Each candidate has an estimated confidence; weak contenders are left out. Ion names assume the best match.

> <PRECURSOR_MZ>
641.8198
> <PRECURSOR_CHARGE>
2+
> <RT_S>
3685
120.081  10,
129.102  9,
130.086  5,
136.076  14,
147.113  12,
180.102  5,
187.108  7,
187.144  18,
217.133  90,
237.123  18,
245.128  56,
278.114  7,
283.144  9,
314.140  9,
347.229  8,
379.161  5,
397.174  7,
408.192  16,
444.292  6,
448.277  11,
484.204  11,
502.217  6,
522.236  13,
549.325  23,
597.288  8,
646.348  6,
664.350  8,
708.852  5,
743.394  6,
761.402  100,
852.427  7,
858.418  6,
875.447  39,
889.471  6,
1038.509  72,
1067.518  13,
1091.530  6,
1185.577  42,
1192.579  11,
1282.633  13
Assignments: 147.113 [y1+ +K], 347.229 [y3+ +SI], 448.277 [y4+ +T], 549.325 [y5+ +T], 664.350 [y6+ +D], 761.402 [y7+ +P], 875.447 [y8+ +N], 1038.509 [y9+ +Y], 1185.577 [y10+ +F], 245.128 [b2+ +PF], 408.192 [b3+ +Y], 522.236 [b4+ +N], 129.102 [y1-H2O+], 130.086 [y1-NH3+], 743.394 [y7-H2O+], 858.418 [y8-NH3+], 217.133 [a2+], 1282.633 [p+], 278.114 [internal-YN], 502.217 [internal-PDTTS], 120.081 [immonium F], 136.076 [immonium Y]
Shortlist:
1. PFYNPDTTSIK (99%)
Precursor error: +0.7 ppm; Bond coverage: 9 of 10

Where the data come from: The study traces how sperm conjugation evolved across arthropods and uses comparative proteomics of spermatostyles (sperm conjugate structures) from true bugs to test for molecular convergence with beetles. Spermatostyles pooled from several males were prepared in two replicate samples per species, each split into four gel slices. Conditions of this sample: organism: Cuerna striata; material: spermatostyles (pooled from several males); extract: SDS-PAGE gel slice, in-gel tryptic digest; fraction: gel slice 2. The peptides result from digestion with trypsin. Instrument used: Orbitrap Fusion Lumos.